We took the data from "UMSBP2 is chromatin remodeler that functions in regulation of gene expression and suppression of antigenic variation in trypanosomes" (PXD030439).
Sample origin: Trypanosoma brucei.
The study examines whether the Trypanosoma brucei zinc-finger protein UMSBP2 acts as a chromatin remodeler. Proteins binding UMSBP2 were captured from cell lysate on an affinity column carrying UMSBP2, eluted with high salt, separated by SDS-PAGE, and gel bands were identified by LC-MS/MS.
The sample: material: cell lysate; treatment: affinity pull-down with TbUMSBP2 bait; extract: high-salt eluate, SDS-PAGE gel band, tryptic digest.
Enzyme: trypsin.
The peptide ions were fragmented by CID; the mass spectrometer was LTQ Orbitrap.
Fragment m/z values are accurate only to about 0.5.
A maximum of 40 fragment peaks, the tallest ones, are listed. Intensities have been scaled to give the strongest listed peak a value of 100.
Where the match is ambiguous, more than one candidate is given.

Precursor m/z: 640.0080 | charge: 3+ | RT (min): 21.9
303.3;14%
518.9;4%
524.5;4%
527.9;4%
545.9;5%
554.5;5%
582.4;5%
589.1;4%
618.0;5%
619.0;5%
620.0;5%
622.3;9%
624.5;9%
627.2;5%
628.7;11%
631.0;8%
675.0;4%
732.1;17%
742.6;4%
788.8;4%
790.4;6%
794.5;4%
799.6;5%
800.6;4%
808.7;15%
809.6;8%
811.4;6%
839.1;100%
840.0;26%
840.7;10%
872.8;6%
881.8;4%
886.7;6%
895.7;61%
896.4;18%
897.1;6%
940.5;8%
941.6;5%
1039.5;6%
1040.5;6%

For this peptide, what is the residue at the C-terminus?
The residue is arginine (R).

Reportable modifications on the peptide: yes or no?
No reportable modification.

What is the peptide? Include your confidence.
KITINATHVEYESEKR (confidence 99%)

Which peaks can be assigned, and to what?
303.3: y2
554.5: b10^2
589.1: y9^2
624.5: b6-NH3
675.0: y11^2
732.1: y12^2
742.6: b7
794.5: y6-NH3
808.7: b14^2
811.4: y6
839.1: y14^2
872.8: b15^2
895.7: y15^2
940.5: y7
941.6: y7 isotope
1039.5: y8